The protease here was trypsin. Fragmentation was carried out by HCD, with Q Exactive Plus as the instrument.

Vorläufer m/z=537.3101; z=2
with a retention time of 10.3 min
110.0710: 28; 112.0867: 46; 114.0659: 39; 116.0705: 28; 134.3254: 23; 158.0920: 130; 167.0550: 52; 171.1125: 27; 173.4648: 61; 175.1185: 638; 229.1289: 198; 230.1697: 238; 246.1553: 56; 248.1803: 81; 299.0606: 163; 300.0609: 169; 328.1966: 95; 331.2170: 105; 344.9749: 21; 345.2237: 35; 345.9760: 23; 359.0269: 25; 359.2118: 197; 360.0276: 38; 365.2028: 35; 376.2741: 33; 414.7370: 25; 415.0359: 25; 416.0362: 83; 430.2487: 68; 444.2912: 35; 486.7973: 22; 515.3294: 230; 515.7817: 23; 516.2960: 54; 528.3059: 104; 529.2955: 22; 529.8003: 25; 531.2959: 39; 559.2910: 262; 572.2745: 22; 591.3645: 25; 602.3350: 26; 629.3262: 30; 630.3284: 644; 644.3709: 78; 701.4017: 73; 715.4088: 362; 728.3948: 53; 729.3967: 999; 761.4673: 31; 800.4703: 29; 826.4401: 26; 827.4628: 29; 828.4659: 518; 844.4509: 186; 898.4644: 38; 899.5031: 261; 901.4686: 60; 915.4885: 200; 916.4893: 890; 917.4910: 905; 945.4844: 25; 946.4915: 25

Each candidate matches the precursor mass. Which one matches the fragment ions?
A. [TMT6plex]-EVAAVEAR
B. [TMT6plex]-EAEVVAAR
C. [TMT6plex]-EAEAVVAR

[TMT6plex]-EAEAVVAR, choice C. The matched b and y ions number 6 for A, 10 for B and 14 for C.

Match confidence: 99%
Fragment annotation:
729.40,b5
630.33,b4
175.12,y1
828.47,b6
715.41,y7
559.29,b3
899.50,b7
230.17,cleaved tag
515.33,y5
229.13,y2-NH3
359.21,b1
158.09,y1-NH3
331.22,a1
528.31,p-H2O²⁺
328.20,y3-NH3
644.37,y6
701.40,a5
430.25,b2
246.16,y2
112.09,immonium R-NH3
531.30,a3
444.29,y4
345.22,y3
800.47,a6
171.11,internal-AV
602.34,a4